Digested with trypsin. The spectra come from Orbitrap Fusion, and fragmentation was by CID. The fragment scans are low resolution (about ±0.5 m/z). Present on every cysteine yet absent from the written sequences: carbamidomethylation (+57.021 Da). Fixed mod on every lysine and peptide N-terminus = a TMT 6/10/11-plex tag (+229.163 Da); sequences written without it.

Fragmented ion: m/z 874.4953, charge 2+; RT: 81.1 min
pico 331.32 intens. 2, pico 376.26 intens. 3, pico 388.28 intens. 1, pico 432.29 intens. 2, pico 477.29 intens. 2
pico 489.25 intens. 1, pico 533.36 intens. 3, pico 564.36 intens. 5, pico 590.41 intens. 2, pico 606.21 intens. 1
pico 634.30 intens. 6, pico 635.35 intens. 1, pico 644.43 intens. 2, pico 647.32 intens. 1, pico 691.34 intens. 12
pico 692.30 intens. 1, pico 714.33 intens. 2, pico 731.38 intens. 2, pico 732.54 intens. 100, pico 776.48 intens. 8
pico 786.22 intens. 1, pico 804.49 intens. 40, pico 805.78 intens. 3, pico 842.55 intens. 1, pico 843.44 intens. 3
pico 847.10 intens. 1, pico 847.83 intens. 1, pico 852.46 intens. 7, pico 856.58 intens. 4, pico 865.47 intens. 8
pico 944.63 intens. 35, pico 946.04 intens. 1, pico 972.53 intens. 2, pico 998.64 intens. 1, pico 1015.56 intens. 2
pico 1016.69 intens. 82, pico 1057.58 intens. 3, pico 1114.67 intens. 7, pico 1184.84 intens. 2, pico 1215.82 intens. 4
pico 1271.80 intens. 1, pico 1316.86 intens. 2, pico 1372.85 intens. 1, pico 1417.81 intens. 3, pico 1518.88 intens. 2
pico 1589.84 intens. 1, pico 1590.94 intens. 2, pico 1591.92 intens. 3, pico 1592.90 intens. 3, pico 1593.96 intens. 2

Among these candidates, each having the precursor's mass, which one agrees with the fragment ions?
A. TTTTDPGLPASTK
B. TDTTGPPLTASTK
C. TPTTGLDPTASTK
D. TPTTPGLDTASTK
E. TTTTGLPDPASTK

Select E (TTTTGLPDPASTK). Matched fragment ions of the b and y series: 17 for A, 9 for B, 9 for C, 9 for D and 21 for E.

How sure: almost certain
Ions assigned:
* 376.26 = y1
* 477.29 = y2
* 533.36 = b3
* 564.36 = y3
* 634.30 = b4
* 691.34 = b5
* 692.30 = b5 iso1
* 732.54 = y5
* 776.48 = a6
* 804.49 = b6
* 865.47 = precursor-H2O++
* 944.63 = y7
* 1016.69 = b8
* 1057.58 = y8
* 1114.67 = y9
* 1215.82 = y10
* 1316.86 = y11
* 1417.81 = y12